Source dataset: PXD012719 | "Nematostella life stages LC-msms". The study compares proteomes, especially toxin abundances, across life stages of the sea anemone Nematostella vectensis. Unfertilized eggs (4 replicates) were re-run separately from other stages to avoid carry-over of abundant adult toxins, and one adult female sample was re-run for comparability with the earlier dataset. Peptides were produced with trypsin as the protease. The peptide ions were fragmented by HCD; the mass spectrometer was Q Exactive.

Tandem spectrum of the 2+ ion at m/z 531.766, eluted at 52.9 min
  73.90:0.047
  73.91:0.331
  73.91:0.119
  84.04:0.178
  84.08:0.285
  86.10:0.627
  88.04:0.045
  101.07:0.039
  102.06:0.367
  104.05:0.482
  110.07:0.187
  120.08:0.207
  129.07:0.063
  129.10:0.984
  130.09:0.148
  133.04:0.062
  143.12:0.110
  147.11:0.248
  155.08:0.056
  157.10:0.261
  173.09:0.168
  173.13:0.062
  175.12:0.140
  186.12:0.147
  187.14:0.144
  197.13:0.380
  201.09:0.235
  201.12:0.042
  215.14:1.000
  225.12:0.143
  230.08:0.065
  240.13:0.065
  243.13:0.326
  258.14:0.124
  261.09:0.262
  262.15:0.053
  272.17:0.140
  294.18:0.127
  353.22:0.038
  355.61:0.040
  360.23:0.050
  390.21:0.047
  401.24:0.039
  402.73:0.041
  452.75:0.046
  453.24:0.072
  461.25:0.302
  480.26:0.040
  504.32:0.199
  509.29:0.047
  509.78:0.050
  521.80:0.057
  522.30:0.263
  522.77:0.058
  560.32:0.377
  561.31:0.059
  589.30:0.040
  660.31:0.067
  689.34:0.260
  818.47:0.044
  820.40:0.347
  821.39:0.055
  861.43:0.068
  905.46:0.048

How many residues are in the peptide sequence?
9 residues.

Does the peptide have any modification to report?
No, none to report.

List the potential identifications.
- EIMEVAQSR	high

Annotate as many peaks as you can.
a2 215.14; imm L/I 86.10; imm M 104.05; y5 560.32; a1 102.06; y7 820.40; b2 243.13; y4 461.25; imm E-H2O 84.04; b2-H2O 225.12; y1 175.12; precursor-H2O²⁺ 522.77; y2 262.15; y3 390.21; imm Q 101.07

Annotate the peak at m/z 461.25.
What appears at m/z 461.25 is y4, namely the last 4 residues (AQSR), charge 1+.